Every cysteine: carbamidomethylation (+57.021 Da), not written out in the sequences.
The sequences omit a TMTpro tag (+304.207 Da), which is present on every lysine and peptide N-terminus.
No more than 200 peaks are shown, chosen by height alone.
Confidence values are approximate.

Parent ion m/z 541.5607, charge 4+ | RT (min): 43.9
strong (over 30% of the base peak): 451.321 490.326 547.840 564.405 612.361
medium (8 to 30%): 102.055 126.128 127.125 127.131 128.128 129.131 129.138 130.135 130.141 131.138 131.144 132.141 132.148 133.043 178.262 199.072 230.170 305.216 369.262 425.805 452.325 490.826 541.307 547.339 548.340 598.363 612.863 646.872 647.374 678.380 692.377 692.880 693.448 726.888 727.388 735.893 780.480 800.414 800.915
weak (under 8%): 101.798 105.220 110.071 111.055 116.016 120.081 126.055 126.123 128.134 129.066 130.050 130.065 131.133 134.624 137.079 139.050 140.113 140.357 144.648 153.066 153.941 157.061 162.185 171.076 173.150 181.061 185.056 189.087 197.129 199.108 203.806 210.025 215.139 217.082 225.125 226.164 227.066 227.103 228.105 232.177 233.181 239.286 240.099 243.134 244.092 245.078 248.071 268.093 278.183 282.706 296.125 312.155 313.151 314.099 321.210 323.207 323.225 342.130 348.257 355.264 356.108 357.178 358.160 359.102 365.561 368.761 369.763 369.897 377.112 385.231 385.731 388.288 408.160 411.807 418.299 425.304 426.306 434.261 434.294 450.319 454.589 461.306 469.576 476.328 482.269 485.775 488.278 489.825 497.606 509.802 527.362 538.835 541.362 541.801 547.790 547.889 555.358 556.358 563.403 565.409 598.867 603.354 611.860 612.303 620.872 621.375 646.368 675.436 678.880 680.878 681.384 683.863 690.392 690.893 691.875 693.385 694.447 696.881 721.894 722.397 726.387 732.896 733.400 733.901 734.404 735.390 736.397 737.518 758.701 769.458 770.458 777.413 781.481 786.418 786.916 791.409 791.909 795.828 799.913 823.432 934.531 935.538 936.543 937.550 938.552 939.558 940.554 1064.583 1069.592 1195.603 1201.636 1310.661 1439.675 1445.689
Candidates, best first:
- KLEDECSELK, 0.99
Modifications: only the fixed ones
Elemental formula: C75[13C]21H162N16[15N]6O30S
Precursor error: +2.9 ppm
Cleavages seen: 9 of 9
Observed mass: 2162.214 Da
Peaks accounted for:
- 451.321: y1
- 547.840: b4++
- 612.361: b5++
- 564.405: y2
- 490.326: b3++
- 425.805: b2++
- 126.128: reporter
- 127.131: reporter
- 726.888: b7-H2O++
- 131.144: reporter
- 800.414: b8++
- 692.377: b6++
- 132.148: reporter
- 131.138: reporter
- 132.141: reporter
- 127.125: reporter
- 369.262: b1++
- 129.131: reporter
- 130.135: reporter
- 612.863: b5++ 13C
- 130.141: reporter
- 735.893: b7++
- 102.055: imm(E)
- 128.128: reporter
- 129.138: reporter
- 548.340: b4++ 13C
- 133.043: imm(C(cam))
- 693.448: y3
- 452.325: y1 13C
- 800.915: b8++ 13C
- 305.216: tag ion
- 727.388: b7-H2O++ 13C
- 780.480: y4
- 490.826: b3++ 13C
- 692.880: b6++ 13C
- 199.072: internal SE-H2O
- 217.082: internal SE
- 791.409: b8-H2O++
- 565.409: y2 13C
- 426.306: b2++ 13C
- 245.078: internal ED
- 675.436: y3-H2O
- 282.706: y2++
- 736.397: b7++ 13C
- 538.835: b4-H2O++
- 227.066: internal ED-H2O
- 791.909: b8-H2O++ 13C
- 189.087: internal SE-CO
- 369.763: b1++ 13C
- 215.139: internal LE-CO
- 128.134: reporter
- 226.164: y1++
- 377.112: internal ECS
- 434.294: y1-NH3
- 126.123: reporter
- 359.102: internal ECS-H2O
- 781.481: y4 13C
- 683.863: b6-NH3++
- 694.447: y3 13C
- 603.354: b5-H2O++
- 693.385: b6++ 13C2
- 243.134: internal LE
- 225.125: internal LE-H2O
- 358.160: internal LED
- 737.518: b1
- 248.071: internal CS
- 131.133: reporter

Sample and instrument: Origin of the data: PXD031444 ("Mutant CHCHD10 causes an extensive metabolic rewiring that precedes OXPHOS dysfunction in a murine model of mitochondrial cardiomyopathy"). Biological source: Mus musculus. Sample details: material: heart. Proteins were cut into peptides with trypsin. Precursors were fragmented using HCD; instrument: Orbitrap Fusion Lumos.